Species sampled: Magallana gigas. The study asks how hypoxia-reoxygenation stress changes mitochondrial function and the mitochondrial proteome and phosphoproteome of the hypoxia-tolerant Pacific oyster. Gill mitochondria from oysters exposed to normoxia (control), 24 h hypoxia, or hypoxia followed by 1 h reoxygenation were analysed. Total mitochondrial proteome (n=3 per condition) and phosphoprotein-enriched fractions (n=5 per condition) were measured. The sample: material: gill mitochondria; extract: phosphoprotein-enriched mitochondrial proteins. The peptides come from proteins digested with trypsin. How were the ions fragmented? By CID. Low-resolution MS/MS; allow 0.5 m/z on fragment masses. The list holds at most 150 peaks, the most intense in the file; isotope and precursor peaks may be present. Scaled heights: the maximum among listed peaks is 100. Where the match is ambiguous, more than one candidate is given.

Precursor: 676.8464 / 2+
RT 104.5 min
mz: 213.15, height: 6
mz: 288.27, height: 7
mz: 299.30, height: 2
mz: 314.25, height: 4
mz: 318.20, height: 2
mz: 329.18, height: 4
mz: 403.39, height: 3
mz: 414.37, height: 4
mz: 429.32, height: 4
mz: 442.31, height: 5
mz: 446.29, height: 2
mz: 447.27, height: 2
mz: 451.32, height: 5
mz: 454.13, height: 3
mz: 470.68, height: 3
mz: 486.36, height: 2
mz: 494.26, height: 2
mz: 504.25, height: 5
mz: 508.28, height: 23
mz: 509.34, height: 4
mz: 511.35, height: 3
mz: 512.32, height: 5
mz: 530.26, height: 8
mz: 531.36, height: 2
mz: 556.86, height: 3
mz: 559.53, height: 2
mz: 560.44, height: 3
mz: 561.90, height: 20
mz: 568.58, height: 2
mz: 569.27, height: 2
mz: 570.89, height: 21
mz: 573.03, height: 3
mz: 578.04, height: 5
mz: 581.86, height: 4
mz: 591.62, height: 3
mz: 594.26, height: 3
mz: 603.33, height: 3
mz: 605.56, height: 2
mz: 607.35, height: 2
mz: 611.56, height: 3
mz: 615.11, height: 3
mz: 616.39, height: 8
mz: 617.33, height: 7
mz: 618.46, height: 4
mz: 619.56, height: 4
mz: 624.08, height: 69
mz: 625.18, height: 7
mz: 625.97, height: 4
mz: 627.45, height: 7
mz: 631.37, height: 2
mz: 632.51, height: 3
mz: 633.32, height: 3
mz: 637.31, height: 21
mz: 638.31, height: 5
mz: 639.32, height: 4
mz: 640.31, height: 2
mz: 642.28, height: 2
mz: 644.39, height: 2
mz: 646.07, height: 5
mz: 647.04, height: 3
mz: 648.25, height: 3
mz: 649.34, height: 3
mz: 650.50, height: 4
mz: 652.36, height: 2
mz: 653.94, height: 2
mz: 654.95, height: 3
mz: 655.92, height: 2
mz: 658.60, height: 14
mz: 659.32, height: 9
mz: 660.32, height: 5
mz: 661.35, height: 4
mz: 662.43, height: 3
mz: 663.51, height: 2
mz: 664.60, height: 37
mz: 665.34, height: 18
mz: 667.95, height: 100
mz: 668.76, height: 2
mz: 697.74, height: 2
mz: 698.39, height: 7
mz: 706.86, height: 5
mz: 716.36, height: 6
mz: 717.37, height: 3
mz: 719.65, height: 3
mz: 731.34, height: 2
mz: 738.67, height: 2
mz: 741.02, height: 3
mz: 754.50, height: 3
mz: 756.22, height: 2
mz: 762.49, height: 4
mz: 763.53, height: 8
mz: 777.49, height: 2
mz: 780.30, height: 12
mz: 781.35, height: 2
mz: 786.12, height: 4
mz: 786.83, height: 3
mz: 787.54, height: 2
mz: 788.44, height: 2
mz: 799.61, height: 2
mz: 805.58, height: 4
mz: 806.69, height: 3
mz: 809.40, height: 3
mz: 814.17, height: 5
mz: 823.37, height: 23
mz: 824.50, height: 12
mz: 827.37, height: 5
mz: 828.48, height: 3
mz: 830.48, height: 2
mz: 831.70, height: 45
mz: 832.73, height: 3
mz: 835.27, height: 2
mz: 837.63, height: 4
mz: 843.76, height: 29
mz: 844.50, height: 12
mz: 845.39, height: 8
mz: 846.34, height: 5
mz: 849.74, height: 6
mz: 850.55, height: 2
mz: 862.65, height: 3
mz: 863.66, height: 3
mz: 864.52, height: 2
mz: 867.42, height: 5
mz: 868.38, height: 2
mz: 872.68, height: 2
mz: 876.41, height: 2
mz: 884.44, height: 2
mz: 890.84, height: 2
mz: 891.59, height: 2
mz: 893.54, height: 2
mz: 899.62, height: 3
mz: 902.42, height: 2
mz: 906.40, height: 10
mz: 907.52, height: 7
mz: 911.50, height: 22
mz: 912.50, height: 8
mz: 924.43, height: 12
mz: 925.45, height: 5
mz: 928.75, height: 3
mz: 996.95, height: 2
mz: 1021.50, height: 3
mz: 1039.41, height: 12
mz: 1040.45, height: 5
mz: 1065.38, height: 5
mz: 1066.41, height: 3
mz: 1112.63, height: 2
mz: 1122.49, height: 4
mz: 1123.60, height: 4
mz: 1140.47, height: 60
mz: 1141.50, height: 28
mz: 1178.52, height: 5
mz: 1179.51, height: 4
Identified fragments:
y2: 288.27
y3: 451.32
y4: 508.28
y5: 637.31
y6: 823.37
y7: 924.43
y8: 1039.41
y9: 1140.47
y9++: 570.89
b2: 213.15
b3: 314.25
b5: 530.26
b6: 716.36
b7: 845.39
b8: 902.42
b9: 1065.38
b10: 1178.52
y7-H2O: 906.40
y8-H2O: 1021.50
y9-H2O: 1122.49
y9-H2O++: 561.90
b7-H2O: 827.37
b8-H2O: 884.44
parent-H2O++: 667.95
y4 M+1: 509.34
b5 M+1: 531.36
y5 M+1: 638.31
b6 M+1: 717.37
y6 M+1: 824.50
b7-H2O M+1: 828.48
b7 M+1: 846.34
y7-H2O M+1: 907.52
y7 M+1: 925.45
y8 M+1: 1040.45
b9 M+1: 1066.41
y9-H2O M+1: 1123.60
y9 M+1: 1141.50
b10 M+1: 1179.51
Call: VITDTWEGYIR
ID confidence: very high
Chemical formula: C62H93N15O19; Calculated mass: 1351.6772 Da; Mass error: +0.8 ppm; Share of listed intensity explained: 44%; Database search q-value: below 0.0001; Protein's organism: Magallana gigas; Order taken from the database: V1-I2